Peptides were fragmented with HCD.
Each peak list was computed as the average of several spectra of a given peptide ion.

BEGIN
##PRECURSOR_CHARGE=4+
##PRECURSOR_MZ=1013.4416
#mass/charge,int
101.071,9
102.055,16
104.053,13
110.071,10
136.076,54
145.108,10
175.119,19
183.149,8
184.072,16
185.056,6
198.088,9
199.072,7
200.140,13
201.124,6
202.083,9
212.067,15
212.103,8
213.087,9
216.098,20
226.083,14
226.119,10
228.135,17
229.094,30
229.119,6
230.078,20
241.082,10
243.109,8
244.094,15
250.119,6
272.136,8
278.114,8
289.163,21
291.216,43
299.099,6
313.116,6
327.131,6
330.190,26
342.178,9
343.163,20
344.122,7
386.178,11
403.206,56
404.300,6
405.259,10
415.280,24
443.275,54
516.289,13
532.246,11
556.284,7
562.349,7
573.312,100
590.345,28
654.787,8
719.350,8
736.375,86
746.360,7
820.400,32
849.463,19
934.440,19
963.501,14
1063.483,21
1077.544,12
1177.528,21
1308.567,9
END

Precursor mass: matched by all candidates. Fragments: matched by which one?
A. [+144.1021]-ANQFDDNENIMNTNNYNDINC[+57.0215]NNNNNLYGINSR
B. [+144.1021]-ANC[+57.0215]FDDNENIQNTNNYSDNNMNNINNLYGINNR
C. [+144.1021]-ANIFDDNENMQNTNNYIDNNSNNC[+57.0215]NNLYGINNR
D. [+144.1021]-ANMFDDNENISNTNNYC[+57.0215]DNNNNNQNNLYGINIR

C. Tally of matched b and y ions: 2 for A, 10 for B, 17 for C and 3 for D.

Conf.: secure, 99%
Ions assigned: y5 573.312; y6 736.375; y3 403.206; b3 443.275; immonium Y 136.076; b6 820.400; int NN 229.094; b4 590.345; b2 330.190; a3 415.280; y2 289.163; b8 1063.483; b9 1177.528; int DN 230.078; int IDN 343.163; int NT 216.098; y7 849.463; b7 934.440; y1 175.119; int NI 228.135; immonium E 102.055; int NS-H2O 184.072; int NE 244.094; int NE-H2O 226.083; y8 963.501; y4 516.289; immonium M 104.053; int NI-CO 200.140; y9 1077.544; y3-NH3 386.178; intact tag 145.108; int NS 202.083; immonium Q 101.071; int NT-H2O 198.088; int NNL 342.178; b10 1308.567; int QN 243.109; y6-NH3 719.350; int NY 278.114; y2-NH3 272.136; int DNN 344.122; a4 562.349; y5-NH3 556.284; int ID-CO 201.124; int NY-CO 250.119; int ID 229.119